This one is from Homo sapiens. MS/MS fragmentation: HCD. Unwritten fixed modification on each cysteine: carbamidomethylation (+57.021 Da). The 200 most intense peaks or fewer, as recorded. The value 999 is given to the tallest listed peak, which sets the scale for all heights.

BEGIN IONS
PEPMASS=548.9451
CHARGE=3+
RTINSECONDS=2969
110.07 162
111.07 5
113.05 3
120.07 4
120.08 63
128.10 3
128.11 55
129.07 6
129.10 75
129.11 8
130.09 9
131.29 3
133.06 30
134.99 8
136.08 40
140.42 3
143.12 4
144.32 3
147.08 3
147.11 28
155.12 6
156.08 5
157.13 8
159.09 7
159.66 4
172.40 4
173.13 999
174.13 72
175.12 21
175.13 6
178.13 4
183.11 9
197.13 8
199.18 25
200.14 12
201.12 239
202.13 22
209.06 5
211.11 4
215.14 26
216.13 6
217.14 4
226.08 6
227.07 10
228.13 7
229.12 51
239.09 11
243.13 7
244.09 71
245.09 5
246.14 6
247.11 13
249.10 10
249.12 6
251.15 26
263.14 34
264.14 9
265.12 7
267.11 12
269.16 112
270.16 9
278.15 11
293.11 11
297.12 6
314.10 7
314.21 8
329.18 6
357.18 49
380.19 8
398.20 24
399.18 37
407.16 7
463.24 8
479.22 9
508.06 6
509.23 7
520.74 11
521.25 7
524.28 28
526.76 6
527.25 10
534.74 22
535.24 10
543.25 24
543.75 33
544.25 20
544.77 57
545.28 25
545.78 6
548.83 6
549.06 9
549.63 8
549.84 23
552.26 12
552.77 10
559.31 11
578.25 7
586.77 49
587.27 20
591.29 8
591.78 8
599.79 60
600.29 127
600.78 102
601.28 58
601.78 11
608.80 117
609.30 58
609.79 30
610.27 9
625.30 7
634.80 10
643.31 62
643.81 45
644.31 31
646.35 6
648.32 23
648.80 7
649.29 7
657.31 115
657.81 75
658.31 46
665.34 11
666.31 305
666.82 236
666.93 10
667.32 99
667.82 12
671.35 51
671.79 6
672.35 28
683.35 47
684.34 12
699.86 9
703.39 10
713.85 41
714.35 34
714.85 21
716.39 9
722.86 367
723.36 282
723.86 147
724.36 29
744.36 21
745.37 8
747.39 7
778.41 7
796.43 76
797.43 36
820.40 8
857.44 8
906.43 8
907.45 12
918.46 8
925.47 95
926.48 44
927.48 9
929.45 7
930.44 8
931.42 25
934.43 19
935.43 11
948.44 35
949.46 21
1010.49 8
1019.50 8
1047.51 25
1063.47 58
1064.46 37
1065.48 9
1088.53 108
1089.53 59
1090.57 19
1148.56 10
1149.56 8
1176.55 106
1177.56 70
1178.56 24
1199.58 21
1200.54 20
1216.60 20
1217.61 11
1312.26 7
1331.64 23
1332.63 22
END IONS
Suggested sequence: SIIDQYELREEHL - confident, 99%
Modified residues: none | Theoretical neutral mass: 1643.8155 Da | Precursor mass error: -1.2 ppm | Share of listed intensity explained: 68% | Taxon: Homo sapiens | Measured neutral mass: 1643.813 Da | Order taken from the database: S1-I2, H12-L13
Peaks accounted for: H immonium 110.07; H immonium M+1 111.07; Y immonium 136.08; a2 173.13; a2 M+1 174.13; b2-H2O 183.11; b2 201.12; b2 M+1 202.13; int(EL-CO) 215.14; int(ID) 229.12; int(EL) 243.13; int(DQ) 244.09; int(DQ) M+1 245.09; int(EH-H2O) 249.10; y2-H2O 251.15; int(YE-CO) 265.12; int(EH) 267.11; y2 269.16; y2 M+1 270.16; int(YE) 293.11; b3 314.21; int(IDQ) 357.18; y3-H2O 380.19; y3 398.20; y7 2+ 463.24; y4-H2O 509.23; y4 527.25; y8 2+ 544.77; int(REEH) 552.26; y9-H2O 2+ 599.79; y9-NH3 2+ 600.29; y9 2+ 608.80; y9 2+ M+1 609.30; y10-H2O 2+ 657.31; y10-H2O 2+ M+1 657.81; y10-H2O 2+ M+2 658.31; y5-H2O 665.34; y10 2+ 666.31; y10 2+ M+1 666.82; y10 2+ M+2 667.32; y10 2+ M+3 667.82; y5 683.35; y11-H2O 2+ 713.85; y11-H2O 2+ M+1 714.35; y11-H2O 2+ M+2 714.85; y11 2+ 722.86; y11 2+ M+1 723.36; y11 2+ M+2 723.86; y11 2+ M+3 724.36; y6 796.43; y6 M+1 797.43; y7-H2O 907.45; y7 925.47; y7 M+1 926.48; y7 M+2 927.48; y8 1088.53; y8 M+1 1089.53; y9 1216.60